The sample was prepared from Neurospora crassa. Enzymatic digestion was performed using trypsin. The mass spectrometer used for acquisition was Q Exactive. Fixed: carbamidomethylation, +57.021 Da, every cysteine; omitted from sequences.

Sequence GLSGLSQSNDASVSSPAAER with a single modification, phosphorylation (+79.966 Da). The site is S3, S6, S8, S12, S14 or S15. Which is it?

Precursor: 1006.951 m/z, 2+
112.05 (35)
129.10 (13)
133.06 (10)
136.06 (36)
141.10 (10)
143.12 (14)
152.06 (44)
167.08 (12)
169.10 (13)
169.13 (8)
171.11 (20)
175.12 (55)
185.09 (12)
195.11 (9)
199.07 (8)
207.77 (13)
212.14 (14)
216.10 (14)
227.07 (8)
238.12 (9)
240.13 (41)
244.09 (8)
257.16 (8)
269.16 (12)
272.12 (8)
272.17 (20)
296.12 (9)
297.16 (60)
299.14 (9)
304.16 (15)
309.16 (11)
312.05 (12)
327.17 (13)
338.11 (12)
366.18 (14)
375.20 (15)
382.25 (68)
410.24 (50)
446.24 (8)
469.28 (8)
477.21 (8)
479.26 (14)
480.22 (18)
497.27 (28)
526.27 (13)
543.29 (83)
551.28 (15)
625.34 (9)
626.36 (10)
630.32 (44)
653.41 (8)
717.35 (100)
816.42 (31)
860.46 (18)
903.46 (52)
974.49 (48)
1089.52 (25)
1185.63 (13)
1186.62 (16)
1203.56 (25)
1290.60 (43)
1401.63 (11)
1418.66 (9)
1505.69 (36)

There is a fit between b3 at 338.11 and y15 at 1505.69 and S3, and none between b3 at 338.11 and y15 at 1505.69 and S6. Ion evidence (b3 at 338.11, y13 at 1290.60 and y15 at 1505.69) fits S3, not S8. Modification at S3 explains y9 at 903.46, y10 at 974.49 and y13 at 1290.60; modification at S12 does not. The answer is S3, corresponding to GLS(ph)GLSQSNDASVSSPAAER.

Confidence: high
Ions assigned:
PA-28 internal 141.10
a2 143.12
SP-18 internal 167.08
PA internal 169.10
b2 171.11
y1 175.12
SP internal 185.09
SQ internal 216.10
b3-98 240.13
SSP internal 272.12
b4-98 297.16
y2 304.16
SPAA internal 327.17
b3 338.11
y3 375.20
b5-98 410.24
y4 446.24
b6-98 497.27
y5-17 526.27
y5 543.29
b7-98 625.34
y6 630.32
y7 717.35
y8 816.42
y9 903.46
y10 974.49
y11 1089.52
y12 1203.56
y13 1290.60
y14-17 1401.63
y14 1418.66
y15 1505.69